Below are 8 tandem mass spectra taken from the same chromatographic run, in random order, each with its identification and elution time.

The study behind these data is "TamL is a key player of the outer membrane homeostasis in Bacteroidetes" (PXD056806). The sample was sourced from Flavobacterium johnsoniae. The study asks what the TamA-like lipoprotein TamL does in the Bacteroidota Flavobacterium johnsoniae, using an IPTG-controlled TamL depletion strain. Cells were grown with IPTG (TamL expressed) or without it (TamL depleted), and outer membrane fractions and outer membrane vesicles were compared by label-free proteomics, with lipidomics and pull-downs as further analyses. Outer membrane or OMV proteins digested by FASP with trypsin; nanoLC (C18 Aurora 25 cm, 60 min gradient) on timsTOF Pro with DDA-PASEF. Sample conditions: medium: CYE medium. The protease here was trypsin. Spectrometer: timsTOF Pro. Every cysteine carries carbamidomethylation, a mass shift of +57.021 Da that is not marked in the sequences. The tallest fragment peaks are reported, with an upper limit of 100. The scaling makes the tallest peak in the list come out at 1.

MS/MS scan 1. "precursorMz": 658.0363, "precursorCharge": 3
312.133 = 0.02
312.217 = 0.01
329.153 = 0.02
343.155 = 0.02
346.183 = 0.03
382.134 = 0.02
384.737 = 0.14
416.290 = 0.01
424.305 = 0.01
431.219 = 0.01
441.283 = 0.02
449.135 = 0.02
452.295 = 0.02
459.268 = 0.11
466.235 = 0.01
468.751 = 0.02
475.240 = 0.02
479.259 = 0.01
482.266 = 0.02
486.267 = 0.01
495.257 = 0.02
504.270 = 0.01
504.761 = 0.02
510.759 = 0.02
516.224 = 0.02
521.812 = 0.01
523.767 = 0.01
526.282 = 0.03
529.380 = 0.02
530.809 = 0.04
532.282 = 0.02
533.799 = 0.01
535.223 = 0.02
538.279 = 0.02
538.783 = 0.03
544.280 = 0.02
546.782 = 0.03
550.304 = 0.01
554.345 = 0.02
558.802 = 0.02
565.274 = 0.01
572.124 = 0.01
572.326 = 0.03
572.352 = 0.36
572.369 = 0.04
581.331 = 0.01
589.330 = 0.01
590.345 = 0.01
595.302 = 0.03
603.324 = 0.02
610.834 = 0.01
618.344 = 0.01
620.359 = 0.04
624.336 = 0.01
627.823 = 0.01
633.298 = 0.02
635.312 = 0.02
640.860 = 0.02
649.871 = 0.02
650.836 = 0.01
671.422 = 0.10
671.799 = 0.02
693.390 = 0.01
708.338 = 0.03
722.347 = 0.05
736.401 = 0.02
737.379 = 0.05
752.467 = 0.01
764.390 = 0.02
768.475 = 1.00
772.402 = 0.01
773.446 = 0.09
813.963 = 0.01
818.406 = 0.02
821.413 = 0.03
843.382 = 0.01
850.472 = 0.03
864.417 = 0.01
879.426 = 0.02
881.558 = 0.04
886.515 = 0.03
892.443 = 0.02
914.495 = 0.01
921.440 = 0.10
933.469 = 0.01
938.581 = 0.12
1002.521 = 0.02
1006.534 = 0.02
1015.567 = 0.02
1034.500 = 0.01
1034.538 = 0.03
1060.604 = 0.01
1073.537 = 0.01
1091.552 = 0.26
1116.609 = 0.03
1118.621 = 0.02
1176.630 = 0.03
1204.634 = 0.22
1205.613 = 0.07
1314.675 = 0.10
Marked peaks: 346.183 y3+; 459.268 y4+; 572.352 y5+; 671.422 y6+; 768.475 y7+; 384.737 y7++; 881.558 y8+; 441.283 y8++; 938.581 y9+; 620.359 b6+; 864.417 b8+; 921.440 b9+; 1034.538 b10+; 1091.552 b11+; 1204.634 b12+; 813.963 b16++; 329.153 y3-NH3+; 736.401 y14-H2O++; 603.324 b6-NH3+; 1073.537 b11-H2O+; 1006.534 a10+; 382.134 int HED; 479.259 int IVHE
Proposed sequence: AAQIVHEDGIGIPVLLGNR
How sure: 0.99
Next best: none close
RT: 73.3 min

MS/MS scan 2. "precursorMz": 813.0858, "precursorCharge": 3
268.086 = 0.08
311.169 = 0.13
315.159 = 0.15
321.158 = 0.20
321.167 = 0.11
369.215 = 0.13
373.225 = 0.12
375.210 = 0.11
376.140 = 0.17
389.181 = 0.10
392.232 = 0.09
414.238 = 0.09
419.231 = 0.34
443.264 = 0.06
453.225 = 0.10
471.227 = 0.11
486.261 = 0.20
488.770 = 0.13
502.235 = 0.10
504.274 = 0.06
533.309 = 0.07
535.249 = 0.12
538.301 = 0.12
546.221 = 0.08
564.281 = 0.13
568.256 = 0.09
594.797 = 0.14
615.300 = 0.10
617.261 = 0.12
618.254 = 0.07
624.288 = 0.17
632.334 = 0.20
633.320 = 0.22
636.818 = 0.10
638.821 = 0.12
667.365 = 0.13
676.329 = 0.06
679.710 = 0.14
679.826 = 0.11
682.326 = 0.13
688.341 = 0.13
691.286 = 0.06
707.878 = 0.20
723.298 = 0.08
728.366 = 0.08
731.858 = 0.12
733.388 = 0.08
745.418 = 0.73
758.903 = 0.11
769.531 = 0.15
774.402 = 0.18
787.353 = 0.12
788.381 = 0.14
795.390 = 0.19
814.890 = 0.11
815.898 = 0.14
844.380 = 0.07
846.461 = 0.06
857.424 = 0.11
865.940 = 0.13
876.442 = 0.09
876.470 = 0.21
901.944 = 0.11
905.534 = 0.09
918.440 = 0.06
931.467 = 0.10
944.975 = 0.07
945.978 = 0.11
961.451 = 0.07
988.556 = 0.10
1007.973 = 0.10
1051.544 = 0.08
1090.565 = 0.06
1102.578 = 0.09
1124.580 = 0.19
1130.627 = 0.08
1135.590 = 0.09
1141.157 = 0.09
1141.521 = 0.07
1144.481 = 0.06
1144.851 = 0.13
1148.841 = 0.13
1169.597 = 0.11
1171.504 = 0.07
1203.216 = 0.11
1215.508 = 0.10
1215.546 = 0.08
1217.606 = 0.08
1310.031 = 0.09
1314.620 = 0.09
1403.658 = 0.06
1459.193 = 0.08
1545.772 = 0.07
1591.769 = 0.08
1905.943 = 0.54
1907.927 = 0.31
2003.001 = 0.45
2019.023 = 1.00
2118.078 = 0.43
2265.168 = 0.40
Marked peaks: 504.274 y5+; 632.334 y6+; 745.418 y7+; 876.470 y8+; 1591.769 y15+; 1905.943 y18+; 2019.023 y19+; 2118.078 y20+; 2265.168 y21+; 419.231 b4+; 733.388 b7+; 846.461 b8+; 688.341 b13++; 731.858 b14++; 486.261 y5-H2O+; 615.300 y6-NH3+; 944.975 y18-NH3++; 1124.580 y21-NH3++; 679.826 b13-NH3++
Proposed sequence: TAFVLSNIDDKNGSVMLQNTAAK
How sure: 0.99
Next best: none close
RT: 65.8 min

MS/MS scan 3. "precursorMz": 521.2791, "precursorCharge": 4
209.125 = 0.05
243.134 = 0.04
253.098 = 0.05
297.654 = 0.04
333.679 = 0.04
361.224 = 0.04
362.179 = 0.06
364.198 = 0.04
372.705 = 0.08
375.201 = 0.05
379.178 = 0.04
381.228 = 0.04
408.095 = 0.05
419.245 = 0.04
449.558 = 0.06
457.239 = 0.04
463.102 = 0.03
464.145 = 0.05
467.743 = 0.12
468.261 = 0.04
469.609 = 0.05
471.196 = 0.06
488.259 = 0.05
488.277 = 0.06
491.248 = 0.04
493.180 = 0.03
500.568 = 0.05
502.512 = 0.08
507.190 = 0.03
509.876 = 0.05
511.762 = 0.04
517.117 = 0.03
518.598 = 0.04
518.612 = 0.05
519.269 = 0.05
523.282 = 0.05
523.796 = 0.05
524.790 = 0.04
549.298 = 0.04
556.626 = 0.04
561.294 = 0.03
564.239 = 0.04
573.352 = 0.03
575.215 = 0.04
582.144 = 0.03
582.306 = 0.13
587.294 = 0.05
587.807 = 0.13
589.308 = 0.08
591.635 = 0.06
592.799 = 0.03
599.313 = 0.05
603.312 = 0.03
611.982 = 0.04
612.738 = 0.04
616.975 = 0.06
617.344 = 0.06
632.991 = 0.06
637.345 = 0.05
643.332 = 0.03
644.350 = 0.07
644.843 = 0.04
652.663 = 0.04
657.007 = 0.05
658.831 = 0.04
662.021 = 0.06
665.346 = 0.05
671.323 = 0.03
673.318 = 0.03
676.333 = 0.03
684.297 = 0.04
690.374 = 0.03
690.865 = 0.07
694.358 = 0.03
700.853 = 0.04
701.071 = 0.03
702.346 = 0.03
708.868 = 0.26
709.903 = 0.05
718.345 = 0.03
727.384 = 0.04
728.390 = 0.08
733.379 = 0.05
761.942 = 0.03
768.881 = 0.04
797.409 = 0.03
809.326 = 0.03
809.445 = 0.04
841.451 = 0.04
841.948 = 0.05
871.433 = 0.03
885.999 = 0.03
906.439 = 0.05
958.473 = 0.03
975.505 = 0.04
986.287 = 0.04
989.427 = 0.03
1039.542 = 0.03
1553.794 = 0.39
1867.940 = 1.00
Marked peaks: 573.352 y4+; 372.705 y6++; 523.282 y9++; 587.807 y10++; 644.350 y11++; 708.868 y12++; 1553.794 y13+; 518.598 y13+++; 841.451 y14++; 561.294 y14+++; 1867.940 y16+; 467.743 y16++++; 333.679 b6++; 519.269 b9++; 727.384 y6-NH3+; 364.198 y6-NH3++; 768.881 y13-NH3++; 841.948 y14++ 13C
Proposed sequence: TLGEKHEIEAMVGNELRR
How sure: 0.90
Next best: none close
RT: 52.2 min

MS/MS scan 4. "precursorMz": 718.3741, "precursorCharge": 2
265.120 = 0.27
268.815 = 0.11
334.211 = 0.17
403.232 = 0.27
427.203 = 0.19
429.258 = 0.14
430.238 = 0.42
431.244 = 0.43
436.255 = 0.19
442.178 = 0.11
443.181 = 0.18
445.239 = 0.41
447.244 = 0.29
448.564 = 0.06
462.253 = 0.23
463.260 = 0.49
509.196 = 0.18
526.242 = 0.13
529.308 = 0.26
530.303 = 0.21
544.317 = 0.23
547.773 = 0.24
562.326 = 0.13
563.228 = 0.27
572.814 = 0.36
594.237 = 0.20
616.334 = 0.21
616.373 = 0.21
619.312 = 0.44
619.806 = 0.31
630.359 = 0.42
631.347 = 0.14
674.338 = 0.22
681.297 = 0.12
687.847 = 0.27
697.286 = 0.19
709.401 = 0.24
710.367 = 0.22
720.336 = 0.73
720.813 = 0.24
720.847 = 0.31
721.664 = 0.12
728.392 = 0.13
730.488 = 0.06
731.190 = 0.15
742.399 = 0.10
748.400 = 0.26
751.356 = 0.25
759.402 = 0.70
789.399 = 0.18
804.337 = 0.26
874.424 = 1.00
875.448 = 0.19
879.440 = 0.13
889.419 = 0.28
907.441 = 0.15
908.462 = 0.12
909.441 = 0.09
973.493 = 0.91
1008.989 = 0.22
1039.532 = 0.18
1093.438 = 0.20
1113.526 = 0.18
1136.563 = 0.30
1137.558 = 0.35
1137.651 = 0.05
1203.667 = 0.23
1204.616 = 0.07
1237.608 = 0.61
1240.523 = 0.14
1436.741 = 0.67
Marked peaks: 430.238 y4+; 529.308 y5+; 630.359 y6+; 759.402 y7+; 874.424 y8+; 973.493 y9+; 1136.563 y10+; 1237.608 y11+; 619.312 y11++; 463.260 b4+; 562.326 b5+; 907.441 b8+; 445.239 b4-H2O+; 544.317 b5-H2O+; 889.419 b8-H2O+; 1137.558 y10+ 13C
Proposed sequence: VVTYVDETVGPTR
How sure: 0.99
Next best: none close
RT: 40.7 min

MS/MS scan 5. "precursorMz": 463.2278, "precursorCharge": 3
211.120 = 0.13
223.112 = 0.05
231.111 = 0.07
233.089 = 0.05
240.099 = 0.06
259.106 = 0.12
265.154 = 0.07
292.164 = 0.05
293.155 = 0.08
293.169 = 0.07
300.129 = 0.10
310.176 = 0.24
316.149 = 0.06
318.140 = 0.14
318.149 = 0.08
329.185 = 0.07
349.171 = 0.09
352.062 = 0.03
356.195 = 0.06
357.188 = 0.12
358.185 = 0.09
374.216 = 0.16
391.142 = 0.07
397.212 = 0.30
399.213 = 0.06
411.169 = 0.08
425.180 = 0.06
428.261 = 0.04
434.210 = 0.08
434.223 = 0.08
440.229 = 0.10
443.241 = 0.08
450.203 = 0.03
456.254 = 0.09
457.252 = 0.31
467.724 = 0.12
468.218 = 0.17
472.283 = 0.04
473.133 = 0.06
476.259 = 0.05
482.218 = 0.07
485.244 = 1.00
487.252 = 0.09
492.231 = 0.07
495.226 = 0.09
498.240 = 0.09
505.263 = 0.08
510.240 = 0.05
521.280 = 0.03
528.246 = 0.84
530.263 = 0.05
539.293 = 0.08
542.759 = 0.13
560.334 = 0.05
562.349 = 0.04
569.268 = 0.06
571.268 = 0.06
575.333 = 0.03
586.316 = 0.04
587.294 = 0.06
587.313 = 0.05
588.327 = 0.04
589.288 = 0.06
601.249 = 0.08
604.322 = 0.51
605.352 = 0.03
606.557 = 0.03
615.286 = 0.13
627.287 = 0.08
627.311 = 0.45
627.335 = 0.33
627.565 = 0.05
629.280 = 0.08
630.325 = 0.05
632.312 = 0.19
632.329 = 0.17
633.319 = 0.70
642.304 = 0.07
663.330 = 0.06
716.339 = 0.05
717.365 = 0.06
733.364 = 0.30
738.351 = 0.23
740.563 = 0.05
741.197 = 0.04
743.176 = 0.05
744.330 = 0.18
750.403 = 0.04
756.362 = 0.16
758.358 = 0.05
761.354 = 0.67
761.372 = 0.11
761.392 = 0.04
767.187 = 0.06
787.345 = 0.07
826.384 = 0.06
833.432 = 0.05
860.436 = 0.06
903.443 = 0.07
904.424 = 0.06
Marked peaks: 310.176 y2+; 397.212 y3+; 528.246 y4+; 627.311 y5+; 756.362 y6+; 903.443 y7+; 357.188 b3+; 485.244 b4+; 632.312 b5+; 761.354 b6+; 860.436 b7+; 292.164 y2-H2O+; 293.155 y2-NH3+; 510.240 y4-H2O+; 738.351 y6-H2O+; 211.120 b2-NH3+; 468.218 b4-NH3+; 615.286 b5-NH3+; 744.330 b6-NH3+; 457.252 a4+; 604.322 a5+; 733.364 a6+; 318.149 int VMS
Proposed sequence: AREQFEVMSYK
How sure: 0.99
Next best: none close
RT: 37.4 min

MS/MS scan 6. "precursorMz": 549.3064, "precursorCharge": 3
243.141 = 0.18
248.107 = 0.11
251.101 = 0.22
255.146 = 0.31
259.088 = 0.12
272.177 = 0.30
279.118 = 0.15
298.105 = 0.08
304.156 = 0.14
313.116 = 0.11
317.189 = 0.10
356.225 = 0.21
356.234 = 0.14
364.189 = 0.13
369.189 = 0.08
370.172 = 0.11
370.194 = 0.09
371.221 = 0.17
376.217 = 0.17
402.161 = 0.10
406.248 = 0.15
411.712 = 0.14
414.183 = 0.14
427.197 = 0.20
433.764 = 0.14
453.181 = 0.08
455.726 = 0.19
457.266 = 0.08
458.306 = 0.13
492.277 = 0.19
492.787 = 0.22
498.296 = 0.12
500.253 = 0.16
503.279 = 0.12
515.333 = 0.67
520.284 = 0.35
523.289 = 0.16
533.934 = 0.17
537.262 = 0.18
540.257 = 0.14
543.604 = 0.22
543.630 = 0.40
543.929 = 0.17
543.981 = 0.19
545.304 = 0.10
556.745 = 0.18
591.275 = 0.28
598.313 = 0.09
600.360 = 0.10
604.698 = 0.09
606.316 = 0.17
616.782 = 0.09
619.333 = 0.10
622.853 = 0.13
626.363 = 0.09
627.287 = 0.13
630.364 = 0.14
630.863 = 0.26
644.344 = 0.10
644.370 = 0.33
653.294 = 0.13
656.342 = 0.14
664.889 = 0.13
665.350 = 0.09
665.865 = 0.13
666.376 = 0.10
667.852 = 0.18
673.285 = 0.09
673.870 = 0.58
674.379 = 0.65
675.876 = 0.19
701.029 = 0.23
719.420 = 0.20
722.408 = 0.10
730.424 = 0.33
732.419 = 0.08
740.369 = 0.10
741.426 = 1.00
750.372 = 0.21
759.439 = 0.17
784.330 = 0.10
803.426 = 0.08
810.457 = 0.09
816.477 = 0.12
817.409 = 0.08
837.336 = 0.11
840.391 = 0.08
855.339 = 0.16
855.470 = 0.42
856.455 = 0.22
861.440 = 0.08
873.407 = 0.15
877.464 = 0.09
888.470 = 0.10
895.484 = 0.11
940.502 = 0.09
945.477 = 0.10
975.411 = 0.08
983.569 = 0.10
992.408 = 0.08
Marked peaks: 458.306 y4+; 515.333 y5+; 644.370 y6+; 741.426 y7+; 371.221 y7++; 855.470 y8+; 983.569 y9+; 492.277 y9++; 630.364 y11++; 673.870 y12++; 730.424 y13++; 498.296 y5-NH3+; 626.363 y6-H2O+; 665.350 y12-NH3++; 369.189 b3-H2O+; 888.470 b7-NH3+; 272.177 a2+; 543.630 p-NH3+++; 364.189 int LSY
Proposed sequence: WLSYIKNPEGALVR
How sure: 0.99
Next best: none close
RT: 63.5 min

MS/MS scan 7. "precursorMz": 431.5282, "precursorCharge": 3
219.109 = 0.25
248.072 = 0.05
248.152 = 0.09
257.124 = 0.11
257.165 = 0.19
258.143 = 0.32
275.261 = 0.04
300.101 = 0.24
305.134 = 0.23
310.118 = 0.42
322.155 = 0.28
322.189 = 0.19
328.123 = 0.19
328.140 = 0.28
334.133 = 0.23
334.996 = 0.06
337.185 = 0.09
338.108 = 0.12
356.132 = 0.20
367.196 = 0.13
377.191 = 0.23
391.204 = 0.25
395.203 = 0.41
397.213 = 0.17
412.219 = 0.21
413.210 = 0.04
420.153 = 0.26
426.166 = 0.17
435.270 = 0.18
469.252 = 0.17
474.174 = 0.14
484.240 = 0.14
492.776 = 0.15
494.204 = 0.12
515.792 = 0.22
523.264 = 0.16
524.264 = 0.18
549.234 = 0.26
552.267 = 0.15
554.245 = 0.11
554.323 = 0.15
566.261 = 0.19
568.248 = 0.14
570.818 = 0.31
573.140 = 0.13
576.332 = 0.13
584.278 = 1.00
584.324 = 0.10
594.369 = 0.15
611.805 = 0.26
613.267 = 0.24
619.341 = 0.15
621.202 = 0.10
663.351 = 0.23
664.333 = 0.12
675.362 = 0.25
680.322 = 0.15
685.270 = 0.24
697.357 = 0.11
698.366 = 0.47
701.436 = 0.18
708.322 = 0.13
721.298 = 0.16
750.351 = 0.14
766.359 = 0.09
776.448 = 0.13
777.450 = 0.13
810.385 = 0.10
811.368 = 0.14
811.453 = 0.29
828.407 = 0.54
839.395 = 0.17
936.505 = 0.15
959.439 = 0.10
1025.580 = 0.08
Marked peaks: 469.252 y4+; 584.278 y5+; 697.357 y6+; 828.407 y7+; 959.439 y8+; 219.109 b2+; 334.133 b3+; 258.143 y2-NH3+; 395.203 y3-NH3+; 566.261 y5-H2O+; 680.322 y6-NH3+; 810.385 y7-H2O+; 811.368 y7-NH3+
Proposed sequence: FADMMIDGHQK
How sure: 0.99
Next best: none close
RT: 36.2 min

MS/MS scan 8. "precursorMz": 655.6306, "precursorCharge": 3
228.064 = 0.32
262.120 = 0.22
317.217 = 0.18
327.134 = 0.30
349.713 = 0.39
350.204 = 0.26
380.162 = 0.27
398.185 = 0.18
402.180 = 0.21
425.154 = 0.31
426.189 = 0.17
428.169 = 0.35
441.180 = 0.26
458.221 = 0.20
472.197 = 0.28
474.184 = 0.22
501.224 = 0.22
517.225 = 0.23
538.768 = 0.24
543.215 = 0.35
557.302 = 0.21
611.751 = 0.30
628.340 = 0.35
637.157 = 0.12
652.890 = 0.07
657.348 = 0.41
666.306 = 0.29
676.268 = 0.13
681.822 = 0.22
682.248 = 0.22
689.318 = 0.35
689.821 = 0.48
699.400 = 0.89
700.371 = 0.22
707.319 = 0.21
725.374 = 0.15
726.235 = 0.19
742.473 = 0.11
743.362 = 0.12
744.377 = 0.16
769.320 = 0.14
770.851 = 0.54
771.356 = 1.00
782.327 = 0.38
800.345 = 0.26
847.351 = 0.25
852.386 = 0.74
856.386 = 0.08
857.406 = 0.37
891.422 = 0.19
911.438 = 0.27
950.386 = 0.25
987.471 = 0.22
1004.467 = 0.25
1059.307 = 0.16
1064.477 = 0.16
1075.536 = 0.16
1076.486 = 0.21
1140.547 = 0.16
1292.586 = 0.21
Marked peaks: 557.302 y5+; 628.340 y6+; 743.362 y7+; 857.406 y8+; 1004.467 y9+; 689.318 y13++; 770.851 y14++; 852.386 y15++; 262.120 b2+; 689.821 y13++ 13C
Proposed sequence: FNYYSQSAFNDAVSHSK
How sure: 0.99
Next best: none close
RT: 50.3 min